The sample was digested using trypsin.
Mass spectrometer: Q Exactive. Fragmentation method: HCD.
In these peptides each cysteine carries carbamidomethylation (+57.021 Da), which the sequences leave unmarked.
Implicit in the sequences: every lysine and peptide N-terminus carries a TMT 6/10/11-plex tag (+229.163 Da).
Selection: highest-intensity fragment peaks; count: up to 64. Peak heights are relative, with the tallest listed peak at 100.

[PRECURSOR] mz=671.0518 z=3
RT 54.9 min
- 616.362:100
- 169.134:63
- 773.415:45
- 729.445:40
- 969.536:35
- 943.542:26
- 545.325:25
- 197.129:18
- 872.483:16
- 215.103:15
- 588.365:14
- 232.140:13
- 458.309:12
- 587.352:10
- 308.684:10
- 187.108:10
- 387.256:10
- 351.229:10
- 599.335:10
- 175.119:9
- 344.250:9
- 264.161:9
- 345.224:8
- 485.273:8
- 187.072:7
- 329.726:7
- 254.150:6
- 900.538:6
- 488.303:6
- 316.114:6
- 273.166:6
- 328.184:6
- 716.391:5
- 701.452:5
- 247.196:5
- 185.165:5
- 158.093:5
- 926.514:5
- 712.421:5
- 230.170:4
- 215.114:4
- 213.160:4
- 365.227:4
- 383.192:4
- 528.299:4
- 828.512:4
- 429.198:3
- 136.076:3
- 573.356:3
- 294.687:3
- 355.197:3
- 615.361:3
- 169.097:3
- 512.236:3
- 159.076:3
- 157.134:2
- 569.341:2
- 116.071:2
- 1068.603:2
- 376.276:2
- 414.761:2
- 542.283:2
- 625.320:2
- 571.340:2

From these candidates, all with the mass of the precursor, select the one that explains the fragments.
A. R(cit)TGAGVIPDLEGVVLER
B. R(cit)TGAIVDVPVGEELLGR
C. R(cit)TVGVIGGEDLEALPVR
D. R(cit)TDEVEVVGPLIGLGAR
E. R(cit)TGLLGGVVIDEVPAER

Answer: B (R(cit)TGAIVDVPVGEELLGR). Matched ions (b and y): 7 for A, 22 for B, 3 for C, 3 for D and 7 for E.

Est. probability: 90%
Annotation:
ion	m/z
b4	616.362
internal VP-28	169.134
y7	773.415
b5	729.445
y9	969.536
b7	943.542
b3	545.325
internal VP	197.129
y8	872.483
internal VD	215.103
a4	588.365
y2	232.140
y4	458.309
y5	587.352
b4^2+	308.684
internal VD-28	187.108
b1	387.256
b4-17	599.335
y1	175.119
b3-18^2+	264.161
y3	345.224
y9^2+	485.273
internal GE	187.072
internal PVG	254.150
b2	488.303
internal GEE	316.114
b3^2+	273.166
y6	716.391
a5	701.452
internal IV-28	185.165
y1-17	158.093
b7-17	926.514
b5-17	712.421
intact tag	230.170
y2-17	215.114
internal IV	213.160
b5^2+	365.227
internal PVGE	383.192
b3-17	528.299
b6	828.512
internal GEEL	429.198
internal PVGEE	512.236
internal TG	159.076
y5-18	569.341
y10	1068.603
b6^2+	414.761
internal PVGEEL	625.320